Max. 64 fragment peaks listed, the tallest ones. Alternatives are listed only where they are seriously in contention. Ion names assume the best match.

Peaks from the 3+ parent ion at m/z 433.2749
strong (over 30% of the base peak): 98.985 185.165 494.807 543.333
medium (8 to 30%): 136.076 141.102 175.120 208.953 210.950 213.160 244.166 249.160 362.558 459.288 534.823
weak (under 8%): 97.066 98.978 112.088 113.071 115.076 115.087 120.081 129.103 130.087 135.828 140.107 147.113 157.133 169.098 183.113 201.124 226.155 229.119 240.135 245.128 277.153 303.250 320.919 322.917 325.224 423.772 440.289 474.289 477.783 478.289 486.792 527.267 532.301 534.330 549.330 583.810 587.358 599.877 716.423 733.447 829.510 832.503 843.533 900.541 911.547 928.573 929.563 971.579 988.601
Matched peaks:
175.120	y(1) +R
478.289	y(3) +FR
549.330	y(4) +A
733.447	y(5) +K(prop)
423.772	y(6)^2 +L
459.288	y(7)^2 +A
988.601	y(8) +A
494.807	y(8)^2
543.333	y(9)^2 +P
362.558	y(9)^3
599.877	y(10)^2 +I
213.160	b(2) +VI
532.301	y(4)-NH3
716.423	y(5)-NH3
829.510	y(6)-NH3
900.541	y(7)-NH3
971.579	y(8)-NH3
534.823	y(9)-NH3^2
185.165	a(2)
141.102	int. PA-CO
169.098	int. PA
240.135	int. PAA
440.289	int. AALK(prop)
112.088	imm(R-NH3)
120.081	imm(F)
Likeliest peptide: VIPAALK(prop)AFRR
Probability correct: 0.90
Modified residues: propionylation on K7 | Theoretical neutral mass: 1296.8030 Da | Precursor mass error: -0.1 ppm | Share of listed intensity explained: 66% | Cleavages seen: 9 of 10 | Species: Homo sapiens | Neutral mass: 1296.803 Da | Residues whose order the peaks leave open: F9-R10

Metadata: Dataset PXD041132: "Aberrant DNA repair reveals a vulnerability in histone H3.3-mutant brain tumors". Biological source: Homo sapiens. Conditions of this sample: strain: U2OS; material: cells (histone gel bands from total extract). The peptides result from digestion with trypsin. MS/MS on Q Exactive HF, fragmentation by HCD.